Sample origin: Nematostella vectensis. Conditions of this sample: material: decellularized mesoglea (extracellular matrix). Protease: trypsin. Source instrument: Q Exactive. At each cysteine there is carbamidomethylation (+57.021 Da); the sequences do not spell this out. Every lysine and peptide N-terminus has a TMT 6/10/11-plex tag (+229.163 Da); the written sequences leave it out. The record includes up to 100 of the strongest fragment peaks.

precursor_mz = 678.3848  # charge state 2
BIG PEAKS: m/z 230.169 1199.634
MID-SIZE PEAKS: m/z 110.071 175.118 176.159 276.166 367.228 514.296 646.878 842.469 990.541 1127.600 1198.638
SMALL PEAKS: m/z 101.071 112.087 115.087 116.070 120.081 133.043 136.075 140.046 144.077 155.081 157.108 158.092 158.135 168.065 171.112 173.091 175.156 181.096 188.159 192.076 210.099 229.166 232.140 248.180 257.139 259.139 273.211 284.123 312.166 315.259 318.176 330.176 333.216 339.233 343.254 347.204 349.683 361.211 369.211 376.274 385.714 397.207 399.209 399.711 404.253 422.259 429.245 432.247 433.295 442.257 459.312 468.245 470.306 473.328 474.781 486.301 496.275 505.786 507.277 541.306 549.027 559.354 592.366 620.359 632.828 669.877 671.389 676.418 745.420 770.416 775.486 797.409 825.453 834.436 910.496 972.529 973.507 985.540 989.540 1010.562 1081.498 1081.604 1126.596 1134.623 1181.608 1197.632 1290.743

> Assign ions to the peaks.
175.118,y1
276.166,y2
347.204,y3
559.354,y5
745.420,y7
842.469,y8
989.540,y9
367.228,b1
514.296,b2
797.409,b5
399.209,b5++
910.496,b6
157.108,y1-H2O
158.092,y1-NH3
259.139,y2-NH3
330.176,y3-NH3
429.245,y4-NH3
496.275,b7-H2O++
339.233,a1
486.301,a2
284.123,internal PGE
397.207,internal PGEI
110.071,imm H
112.087,imm R-NH3
120.081,imm F
230.169,tag ion

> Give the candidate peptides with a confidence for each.
1. HFPGEIVATR, almost certain

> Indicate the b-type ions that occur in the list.
b1, b2, b5 and b6.